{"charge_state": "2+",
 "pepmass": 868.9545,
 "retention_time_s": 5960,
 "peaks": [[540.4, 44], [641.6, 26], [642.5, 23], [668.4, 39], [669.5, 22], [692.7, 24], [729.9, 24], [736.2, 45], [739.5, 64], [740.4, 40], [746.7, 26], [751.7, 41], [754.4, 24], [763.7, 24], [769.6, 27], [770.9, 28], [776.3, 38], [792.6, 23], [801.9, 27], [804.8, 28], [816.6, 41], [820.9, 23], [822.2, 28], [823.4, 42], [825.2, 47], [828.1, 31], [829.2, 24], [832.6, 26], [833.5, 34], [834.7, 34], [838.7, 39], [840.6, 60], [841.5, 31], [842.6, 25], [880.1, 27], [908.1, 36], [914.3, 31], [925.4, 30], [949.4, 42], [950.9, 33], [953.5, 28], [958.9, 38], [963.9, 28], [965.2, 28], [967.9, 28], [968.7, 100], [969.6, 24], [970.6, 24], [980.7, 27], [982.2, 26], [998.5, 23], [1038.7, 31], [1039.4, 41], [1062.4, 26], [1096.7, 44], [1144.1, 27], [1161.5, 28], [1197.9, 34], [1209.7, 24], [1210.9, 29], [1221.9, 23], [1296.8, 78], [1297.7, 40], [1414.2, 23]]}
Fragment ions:
540.4,y4
668.4,y5
739.5,y6
840.6,y7
968.7,y8
1096.7,y9
1209.7,y10
1296.8,y11
804.8,y14++
641.6,b6
769.6,b7
1197.9,b11
980.7,b9-H2O
669.5,y5 13C
740.4,y6 13C
841.5,y7 13C
969.6,y8 13C
1297.7,y11 13C
Candidates: {"EVLVSLQQTAQYAMR": 0.99}
Modified residues: none
Chemical formula: C75H125N21O24S
Monoisotopic mass: 1735.8927 Da
Mass error: +1.0 ppm
Matched intensity: 35%
Cleavages seen: 9 of 14
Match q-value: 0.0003
Protein: AbrB/MazE/SpoVT family DNA-binding domain-containing protein (FQA18_03420, A0A558GDY4)
Residues: 309-323
Protein's organism: Haloferax volcanii
Observed mass: 1735.894 Da
Residues the ladder does not order: V2-V4, Y12-R15

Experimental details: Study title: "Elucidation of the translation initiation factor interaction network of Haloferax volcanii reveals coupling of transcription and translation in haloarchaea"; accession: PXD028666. This one is from Haloferax volcanii. The sample: material: cytoplasmic extract, nickel affinity eluate; extract: His6-tag co-affinity isolation, tryptic digest. Protein cleavage by trypsin. Acquisition details: instrument LTQ Orbitrap Velos, fragmentation CID. Expect fragment mass errors of up to 0.5 m/z.